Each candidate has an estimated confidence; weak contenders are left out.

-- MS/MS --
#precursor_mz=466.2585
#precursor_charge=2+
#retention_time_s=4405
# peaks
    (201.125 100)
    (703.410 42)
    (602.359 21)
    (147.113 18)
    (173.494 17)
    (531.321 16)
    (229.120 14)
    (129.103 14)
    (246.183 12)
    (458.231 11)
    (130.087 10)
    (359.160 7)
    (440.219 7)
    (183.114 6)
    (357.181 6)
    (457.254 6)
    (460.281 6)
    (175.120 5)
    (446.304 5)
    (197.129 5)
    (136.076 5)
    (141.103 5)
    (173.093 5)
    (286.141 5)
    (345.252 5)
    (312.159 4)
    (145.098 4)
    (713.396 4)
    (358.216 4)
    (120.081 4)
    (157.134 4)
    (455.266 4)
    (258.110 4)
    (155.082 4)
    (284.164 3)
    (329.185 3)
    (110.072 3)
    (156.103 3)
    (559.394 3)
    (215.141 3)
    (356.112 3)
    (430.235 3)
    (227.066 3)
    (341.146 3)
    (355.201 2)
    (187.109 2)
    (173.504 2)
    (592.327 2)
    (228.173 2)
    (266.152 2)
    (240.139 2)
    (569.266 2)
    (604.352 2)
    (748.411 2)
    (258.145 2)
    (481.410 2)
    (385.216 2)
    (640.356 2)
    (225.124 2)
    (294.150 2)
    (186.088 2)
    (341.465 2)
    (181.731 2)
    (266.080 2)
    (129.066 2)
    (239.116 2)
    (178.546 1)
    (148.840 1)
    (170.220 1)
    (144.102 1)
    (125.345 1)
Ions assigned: y1-H2O at 129.103; y1-NH3 at 130.087; int. TA-CO at 145.098; y1 at 147.113; int. TA-H2O at 155.082; int. TA at 173.093; int. LT-H2O at 197.129; a2 at 201.125; int. LT at 215.141; y2-H2O at 228.173; b2 at 229.120; y2 at 246.183; int. AAD at 258.110; int. ADV at 286.141; b3-H2O at 312.159; y3 at 345.252; int. AADV at 357.181; int. TAAD at 359.160; parent-H2O++ at 457.254; y4 at 460.281; y5 at 531.321; b6-H2O at 569.266; y6 at 602.359; y7 at 703.410
Candidate: DLTAADVVK
Reliability: very high
PTMs: none; Molecular formula: C40H70N10O15; Calculated monoisotopic mass: 930.5022 Da; Error: +0.3 ppm; Share of listed intensity explained: 67%; Bonds covered: 7 of 8; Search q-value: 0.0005; Source protein: RalA-binding protein 1 (RALBP1, Q15311); Residues: 153-161; Taxon: Homo sapiens; Measured neutral mass: 930.502 Da

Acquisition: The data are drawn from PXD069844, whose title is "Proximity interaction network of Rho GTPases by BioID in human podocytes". The sample was taken from Homo sapiens. The sample: material: immortalized podocytes, streptavidin pulldown; treatment: BioID bait Rac1; genotype: nucleotide-free mutant. For digestion, trypsin was used. Instrument: Orbitrap Fusion.